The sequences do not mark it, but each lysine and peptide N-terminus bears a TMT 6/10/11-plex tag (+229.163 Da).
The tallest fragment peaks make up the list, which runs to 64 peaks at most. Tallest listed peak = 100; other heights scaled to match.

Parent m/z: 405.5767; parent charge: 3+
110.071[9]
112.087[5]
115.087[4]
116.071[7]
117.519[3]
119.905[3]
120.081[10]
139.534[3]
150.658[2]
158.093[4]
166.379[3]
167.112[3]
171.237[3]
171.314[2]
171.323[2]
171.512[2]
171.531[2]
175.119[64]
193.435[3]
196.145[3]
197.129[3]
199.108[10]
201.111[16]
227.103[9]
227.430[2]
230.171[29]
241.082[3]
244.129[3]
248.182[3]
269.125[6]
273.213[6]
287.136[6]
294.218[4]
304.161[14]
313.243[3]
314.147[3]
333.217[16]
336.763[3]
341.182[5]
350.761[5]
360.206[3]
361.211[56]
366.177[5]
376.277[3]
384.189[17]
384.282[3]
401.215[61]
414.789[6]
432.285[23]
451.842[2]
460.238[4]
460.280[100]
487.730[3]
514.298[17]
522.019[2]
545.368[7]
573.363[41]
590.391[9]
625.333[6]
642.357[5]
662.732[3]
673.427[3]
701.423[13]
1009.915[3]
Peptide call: MVLQLPER
Conf.: 99%
Mods: only the fixed ones
Molecular formula: C51[13C]4H96N13[15N]O14S
Monoisotopic mass: 1213.7056 Da
Precursor error: +2.2 ppm
Backbone bonds with an ion: 7 of 7
Protein match: mRNA export factor RAE1 (RAE1, P78406)
Protein positions: 165-172
Protein's organism: Homo sapiens
Neutral mass: 1213.708 Da
Order not fixed by the main ion series: none
Peak assignments: 460.280 (b2), 175.119 (y1), 401.215 (y3), 361.211 (b1), 573.363 (b3), 230.171 (whole tag), 432.285 (a2), 514.298 (y4), 384.189 (y3-NH3), 201.111 (y3++), 333.217 (a1), 304.161 (y2), 701.423 (b4), 199.108 (internal PE-CO), 227.103 (internal PE), 545.368 (a3), 625.333 (y5-NH3), 287.136 (y2-NH3), 112.087 (imm(R-NH3)), 642.357 (y5), 158.093 (y1-NH3), 673.427 (a4)

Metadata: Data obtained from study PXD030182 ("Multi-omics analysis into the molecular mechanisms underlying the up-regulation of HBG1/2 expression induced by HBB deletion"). The biological source of the sample is Homo sapiens. Conditions of this sample: strain: HUDEP2; material: cells; mixed conditions: wild type and HBB knockout. Protease for the digest: trypsin. Recorded with HCD fragmentation (instrument: LTQ Orbitrap).